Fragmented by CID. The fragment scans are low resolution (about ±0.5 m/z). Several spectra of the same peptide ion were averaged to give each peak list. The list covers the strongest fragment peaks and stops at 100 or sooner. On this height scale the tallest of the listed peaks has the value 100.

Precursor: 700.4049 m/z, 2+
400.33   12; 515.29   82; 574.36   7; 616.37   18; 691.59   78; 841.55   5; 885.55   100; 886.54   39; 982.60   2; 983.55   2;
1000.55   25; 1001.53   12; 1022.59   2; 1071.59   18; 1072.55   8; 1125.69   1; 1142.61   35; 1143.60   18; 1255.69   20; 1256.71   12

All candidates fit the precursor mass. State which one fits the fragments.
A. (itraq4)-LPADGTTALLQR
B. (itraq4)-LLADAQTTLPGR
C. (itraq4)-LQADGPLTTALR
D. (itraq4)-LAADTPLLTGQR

(D)

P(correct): 0.99
Identified fragments: 400.33 -> b3, 515.29 -> b4, 574.36 -> y5, 616.37 -> b5, 691.59 -> precursor-H2O^2, 885.55 -> y8, 886.54 -> y8+i, 982.60 -> y9-H2O, 1000.55 -> y9, 1001.53 -> y9+i, 1022.59 -> b9-H2O, 1071.59 -> y10, 1072.55 -> y10+i, 1125.69 -> y11-NH3, 1142.61 -> y11, 1143.60 -> y11+i